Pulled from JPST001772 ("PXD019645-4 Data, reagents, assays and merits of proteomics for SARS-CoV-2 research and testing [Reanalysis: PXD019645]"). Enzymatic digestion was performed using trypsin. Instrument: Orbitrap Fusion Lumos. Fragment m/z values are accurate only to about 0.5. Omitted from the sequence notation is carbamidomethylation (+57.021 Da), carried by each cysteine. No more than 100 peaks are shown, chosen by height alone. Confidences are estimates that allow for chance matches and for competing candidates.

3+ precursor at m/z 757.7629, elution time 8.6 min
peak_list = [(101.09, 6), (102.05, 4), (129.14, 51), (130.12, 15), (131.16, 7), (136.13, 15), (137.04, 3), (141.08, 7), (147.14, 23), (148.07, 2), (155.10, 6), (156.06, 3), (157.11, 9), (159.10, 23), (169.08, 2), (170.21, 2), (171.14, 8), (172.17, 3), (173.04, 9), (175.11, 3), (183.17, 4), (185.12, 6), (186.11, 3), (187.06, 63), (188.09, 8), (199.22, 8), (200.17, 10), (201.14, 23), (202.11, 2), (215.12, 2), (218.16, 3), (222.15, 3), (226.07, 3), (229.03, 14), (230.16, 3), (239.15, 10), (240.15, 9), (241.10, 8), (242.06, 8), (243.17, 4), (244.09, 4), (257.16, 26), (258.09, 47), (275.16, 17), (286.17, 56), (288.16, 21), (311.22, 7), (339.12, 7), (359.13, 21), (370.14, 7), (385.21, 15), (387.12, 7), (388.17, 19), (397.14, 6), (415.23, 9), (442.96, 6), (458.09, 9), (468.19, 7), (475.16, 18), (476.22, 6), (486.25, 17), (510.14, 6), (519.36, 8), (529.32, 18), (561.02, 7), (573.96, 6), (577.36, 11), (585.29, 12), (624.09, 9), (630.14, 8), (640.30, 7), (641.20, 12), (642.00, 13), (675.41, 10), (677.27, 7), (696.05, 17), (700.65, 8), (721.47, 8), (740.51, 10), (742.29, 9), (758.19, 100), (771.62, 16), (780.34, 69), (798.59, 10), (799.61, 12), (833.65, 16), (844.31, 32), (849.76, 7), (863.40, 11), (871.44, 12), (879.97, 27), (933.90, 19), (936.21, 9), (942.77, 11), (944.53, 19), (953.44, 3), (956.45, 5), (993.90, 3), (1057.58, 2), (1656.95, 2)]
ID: GEVVEAKPARPVTVYSISLQK (50%); alternatively GEVVEAKPARPVTVYSLSLQK (50%)
Peak assignments for the first candidate:
129.14	y1-H2O
136.13	Imm-Y
147.14	y1
159.10	a2
169.08	b2-H2O
187.06	b2
257.16	y2-H2O
258.09	a3
275.16	y2
286.17	b3
370.14	y3-H2O
385.21	b4
388.17	y3
475.16	y4
476.22	y4 iso1
486.25	a5
519.36	b10 2+
585.29	b6
675.41	y6
696.05	y12 2+ or y19 3+
780.34	y14 2+
833.65	b16-H2O 2+
844.31	y15 2+
863.40	b9-H2O
879.97	y16 2+
942.77	b18 2+
944.53	y17 2+
993.90	y18 2+